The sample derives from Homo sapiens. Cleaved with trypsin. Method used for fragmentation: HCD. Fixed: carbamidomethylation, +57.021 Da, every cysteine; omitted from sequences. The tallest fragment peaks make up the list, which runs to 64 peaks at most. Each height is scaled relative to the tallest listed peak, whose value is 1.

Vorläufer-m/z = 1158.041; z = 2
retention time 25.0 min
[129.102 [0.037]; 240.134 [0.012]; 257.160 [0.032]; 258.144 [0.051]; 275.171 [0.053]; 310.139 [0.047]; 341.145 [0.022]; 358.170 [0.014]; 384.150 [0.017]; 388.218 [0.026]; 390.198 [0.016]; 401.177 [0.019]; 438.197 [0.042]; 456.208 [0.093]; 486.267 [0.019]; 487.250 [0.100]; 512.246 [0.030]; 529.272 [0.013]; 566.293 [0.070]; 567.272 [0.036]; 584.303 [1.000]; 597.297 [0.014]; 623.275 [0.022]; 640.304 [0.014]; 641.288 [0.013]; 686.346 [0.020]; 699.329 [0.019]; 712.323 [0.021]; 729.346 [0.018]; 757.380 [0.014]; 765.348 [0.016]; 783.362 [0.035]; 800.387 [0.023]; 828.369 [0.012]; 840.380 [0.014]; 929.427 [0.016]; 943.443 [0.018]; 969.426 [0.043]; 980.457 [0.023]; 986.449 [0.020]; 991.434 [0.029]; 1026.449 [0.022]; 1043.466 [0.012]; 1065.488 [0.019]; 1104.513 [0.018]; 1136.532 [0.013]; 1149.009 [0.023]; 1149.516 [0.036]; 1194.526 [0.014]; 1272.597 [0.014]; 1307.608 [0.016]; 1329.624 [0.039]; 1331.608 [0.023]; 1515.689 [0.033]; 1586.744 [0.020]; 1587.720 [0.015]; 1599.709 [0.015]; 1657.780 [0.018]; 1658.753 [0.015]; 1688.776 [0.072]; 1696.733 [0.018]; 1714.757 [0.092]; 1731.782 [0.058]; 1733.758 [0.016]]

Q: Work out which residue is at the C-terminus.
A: Lysine, K.

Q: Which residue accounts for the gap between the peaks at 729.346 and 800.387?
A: The two peaks differ by 71.041; this matches alanine (A), residue mass 71.037.

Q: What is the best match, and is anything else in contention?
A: [+43.0058]-KNDKEAAGEGPALYEDPPDQK (confident, 99%)

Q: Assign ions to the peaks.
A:
y2 275.17
y3 390.20
y4 487.25
y5 584.30
y6 699.33
y7 828.37
y8 991.43
y9 1104.51
y11 1272.60
y12 1329.62
y14 1515.69
y15 1586.74
y16 1657.78
b3 401.18
b4 529.27
b6 729.35
b7 800.39
b9 986.45
b10 1043.47
b16 1731.78
y1-H2O 129.10
y2-H2O 257.16
y2-NH3 258.14
y5-H2O 566.29
y5-NH3 567.27
b3-NH3 384.15
b4-NH3 512.25
b5-H2O 640.30
b5-NH3 641.29
b6-NH3 712.32
b7-NH3 783.36
b8-NH3 840.38
b9-NH3 969.43
b10-NH3 1026.45
b12-NH3 1194.53
b13-NH3 1307.61
b15-NH3 1599.71
b16-NH3 1714.76
parent-NH3^2+ 1149.52
internal DPP 310.14
internal PDQ 341.15
internal NDK 358.17
internal PPDQ 438.20